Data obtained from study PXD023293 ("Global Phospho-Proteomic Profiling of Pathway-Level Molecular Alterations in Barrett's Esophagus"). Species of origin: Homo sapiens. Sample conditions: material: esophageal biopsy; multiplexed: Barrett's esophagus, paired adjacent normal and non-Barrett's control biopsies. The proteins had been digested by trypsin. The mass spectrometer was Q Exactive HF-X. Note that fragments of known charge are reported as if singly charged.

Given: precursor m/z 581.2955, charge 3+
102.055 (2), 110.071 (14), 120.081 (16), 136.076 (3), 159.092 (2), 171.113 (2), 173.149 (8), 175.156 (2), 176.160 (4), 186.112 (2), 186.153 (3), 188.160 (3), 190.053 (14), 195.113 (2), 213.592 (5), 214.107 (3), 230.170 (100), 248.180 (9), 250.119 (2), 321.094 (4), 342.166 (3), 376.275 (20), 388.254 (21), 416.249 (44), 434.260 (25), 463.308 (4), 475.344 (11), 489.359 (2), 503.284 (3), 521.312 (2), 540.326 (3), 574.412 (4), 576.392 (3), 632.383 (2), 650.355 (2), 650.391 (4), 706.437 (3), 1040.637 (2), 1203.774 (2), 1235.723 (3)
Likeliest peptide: [+42.0106]-M[+15.9949]MLGTEGGEGFVVK[+229.1629] (prob. 85%); else [+42.0106]-MM[+15.9949]LGTEGGEGFVVK[+229.1629] (prob. 5%)
Too few site-determining ions to place the modification firmly.
Modifications: acetylation on the N-terminus, oxidation on M1 and a TMT 6/10/11-plex tag on K14; Theoretical neutral mass: 1740.8629 Da; Precursor error: +1.0 ppm; Cleavages seen: 5 of 13; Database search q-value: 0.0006; Order not fixed by the main ion series: L3-F11
Assigned peaks for the leading candidate:
102.055 → imm. E
120.081 → imm. F
190.053 → b(1)
230.170 → tag ion
321.094 → b(2)
376.275 → y(1)
475.344 → y(2)
574.412 → y(3)